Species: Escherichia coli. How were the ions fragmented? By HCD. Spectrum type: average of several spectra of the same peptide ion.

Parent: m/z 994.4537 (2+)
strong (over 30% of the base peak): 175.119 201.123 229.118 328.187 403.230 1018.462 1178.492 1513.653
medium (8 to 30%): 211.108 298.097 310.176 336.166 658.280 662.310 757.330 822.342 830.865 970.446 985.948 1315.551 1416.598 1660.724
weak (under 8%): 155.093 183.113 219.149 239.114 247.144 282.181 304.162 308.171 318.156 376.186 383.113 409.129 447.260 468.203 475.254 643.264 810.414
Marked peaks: 1018.462 y9; 229.118 b2; 1513.653 y13; 328.187 b3; 1178.492 y10; 201.123 a2; 175.119 y1; 403.230 y3; 757.330 y13^2; 310.176 b3-18; 830.865 y14^2; 985.948 prec-17^2; 1315.551 y11; 822.342 y7; 970.446 b8; 298.097 int. HC[Carbamidomethyl]; 1416.598 y12; 658.280 y11^2; 662.310 y6; 1660.724 y14; 211.108 b2-18; 336.166 int. PTH; 475.254 b4; 810.414 b7; 219.149 int. VF-28; 447.260 a4; 239.114 int. TH; 318.156 int. PTH-18; 247.144 int. VF; 304.162 y2
Candidates, best first:
1. EVVFPTHC[Carbamidomethyl]PVC[Carbamidomethyl]GSDVER [confident]
Mods: carbamidomethylation on C8 and carbamidomethylation on C11; Chemical formula: C84H130N24O28S2; Monoisotopic mass: 1986.8928 Da; Bonds covered: 12 of 16; Source protein: DNA ligase (ligA, P15042)